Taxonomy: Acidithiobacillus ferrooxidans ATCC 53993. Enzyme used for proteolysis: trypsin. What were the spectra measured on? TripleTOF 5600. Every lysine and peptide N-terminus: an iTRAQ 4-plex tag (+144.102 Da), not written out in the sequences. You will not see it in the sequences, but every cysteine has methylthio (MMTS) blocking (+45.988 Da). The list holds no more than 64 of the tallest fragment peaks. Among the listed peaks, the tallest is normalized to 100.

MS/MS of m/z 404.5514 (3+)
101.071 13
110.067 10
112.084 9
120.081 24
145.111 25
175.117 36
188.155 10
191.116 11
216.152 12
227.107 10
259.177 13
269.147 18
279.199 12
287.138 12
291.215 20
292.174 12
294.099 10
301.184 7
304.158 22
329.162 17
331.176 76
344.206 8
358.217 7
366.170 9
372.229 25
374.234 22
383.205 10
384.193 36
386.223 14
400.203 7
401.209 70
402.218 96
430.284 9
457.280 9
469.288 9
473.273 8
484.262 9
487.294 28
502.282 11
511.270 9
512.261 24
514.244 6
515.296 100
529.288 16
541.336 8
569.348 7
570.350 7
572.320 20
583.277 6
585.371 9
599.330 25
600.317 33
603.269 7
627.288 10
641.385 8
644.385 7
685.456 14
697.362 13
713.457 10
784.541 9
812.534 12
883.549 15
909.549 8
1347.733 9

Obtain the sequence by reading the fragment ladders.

Precursor neutral mass is 1210.632 Da (m/z 404.5514, charge state 3+).

Beginning at water plus a proton (19.018), read the y ions from the C-terminus:
y1 175.117: +156.099 = R
y2 304.158: +129.041 = E
y3 401.209: +97.051 = P
y5 600.317: +199.108 = a gap that fits A + Q (order open)
y6 697.362: +97.045 = P
Last y -> MH+ (whole peptide): 514.28 = a stretch that the mass alone does not identify

b series, N-terminal end first, starting from the mass of a proton (1.007):
b? 331.176: +330.169 = a gap that fits W, or A + D, or E + G, after taking off the terminal +144.10 (order open)
b? 402.218: +71.042 = A
b? 515.296: +113.078 = L/I

That gives [330.169 Da]ALP[199.108 Da]PER; these steps do not settle the rest. I and L are not distinguished.

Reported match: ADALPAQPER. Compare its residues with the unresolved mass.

Gap 330.169 -> (itraq4)-AD (330.166)
Gap 199.108 -> AQ (199.096)
Peptide mass: 1210.643 Da (calculated).

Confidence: secure
Assigned peaks: 101.071 -> Imm-Q; 145.111 -> whole tag; 175.117 -> y1; 287.138 -> y2-NH3; 304.158 -> y2; 331.176 -> b2; 383.205 -> y3-H2O; 384.193 -> b3-H2O; 401.209 -> y3; 402.218 -> b3; 511.270 -> y4-H2O; 515.296 -> b4; 583.277 -> y5-NH3; 600.317 -> y5; 697.362 -> y6